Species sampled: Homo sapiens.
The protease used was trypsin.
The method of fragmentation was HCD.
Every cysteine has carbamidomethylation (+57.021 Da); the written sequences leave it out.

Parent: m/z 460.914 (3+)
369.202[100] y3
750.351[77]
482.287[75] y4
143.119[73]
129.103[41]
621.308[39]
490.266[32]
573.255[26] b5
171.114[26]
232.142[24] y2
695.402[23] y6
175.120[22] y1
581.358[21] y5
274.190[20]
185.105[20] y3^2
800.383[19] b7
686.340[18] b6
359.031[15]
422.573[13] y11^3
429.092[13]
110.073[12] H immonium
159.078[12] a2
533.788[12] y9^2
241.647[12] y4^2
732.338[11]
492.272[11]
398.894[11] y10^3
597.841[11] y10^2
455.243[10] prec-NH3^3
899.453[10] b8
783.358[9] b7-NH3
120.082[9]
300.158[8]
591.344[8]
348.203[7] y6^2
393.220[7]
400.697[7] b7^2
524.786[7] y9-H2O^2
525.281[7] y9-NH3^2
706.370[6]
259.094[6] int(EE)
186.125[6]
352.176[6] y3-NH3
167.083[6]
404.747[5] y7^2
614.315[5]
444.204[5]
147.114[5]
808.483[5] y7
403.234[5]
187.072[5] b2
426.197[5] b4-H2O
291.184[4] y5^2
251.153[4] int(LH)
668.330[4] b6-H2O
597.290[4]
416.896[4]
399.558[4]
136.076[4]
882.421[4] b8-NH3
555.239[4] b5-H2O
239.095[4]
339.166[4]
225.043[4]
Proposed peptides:
* N(+0.98)AKEEINVLHGR - near certain
Calculated mass: 1379.7157 Da; Matched intensity: 54%; Backbone bonds with an ion: 10 of 11; Organism: Homo sapiens; Measured neutral mass: 1379.720 Da; Residues the ladder does not order: none